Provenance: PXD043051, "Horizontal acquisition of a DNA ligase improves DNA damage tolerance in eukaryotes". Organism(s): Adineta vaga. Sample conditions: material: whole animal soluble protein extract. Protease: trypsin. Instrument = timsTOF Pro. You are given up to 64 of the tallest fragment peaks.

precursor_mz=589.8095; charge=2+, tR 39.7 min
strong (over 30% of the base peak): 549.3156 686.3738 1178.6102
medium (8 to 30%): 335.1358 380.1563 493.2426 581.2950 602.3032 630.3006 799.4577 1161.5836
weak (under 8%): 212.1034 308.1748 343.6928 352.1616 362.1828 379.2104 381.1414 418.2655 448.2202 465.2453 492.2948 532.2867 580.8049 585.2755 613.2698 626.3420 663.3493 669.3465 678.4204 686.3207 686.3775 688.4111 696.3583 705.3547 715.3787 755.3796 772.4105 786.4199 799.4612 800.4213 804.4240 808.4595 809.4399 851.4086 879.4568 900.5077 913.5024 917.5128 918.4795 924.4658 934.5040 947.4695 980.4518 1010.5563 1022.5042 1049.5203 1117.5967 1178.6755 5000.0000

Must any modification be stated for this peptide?
Yes. Reportable: cyclisation to pyroglutamate on the N-terminus.

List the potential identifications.
(-17.03)-QGPNLHGLFGR (99%)

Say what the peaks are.
212.1034 internal PN
308.1748 internal LHG
343.6928 y6^2
352.1616 a4
362.1828 y3-17
379.2104 y3
380.1563 b4
465.2453 a5
492.2948 y4
493.2426 b5
532.2867 y5-17
549.3156 y5
580.8049 precursor-18^2
581.2950 precursor-17^2
602.3032 a6
613.2698 b6-17
630.3006 b6
669.3465 y6-17
686.3738 y6
799.4577 y7
913.5024 y8
947.4695 b9
1010.5563 y9
1178.6102 precursor

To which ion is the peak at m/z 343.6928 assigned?
The peak at m/z 343.6928 is assigned to y6^2, which represents the last 6 residues (HGLFGR), charge 2+.

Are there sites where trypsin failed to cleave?
Zero missed sites.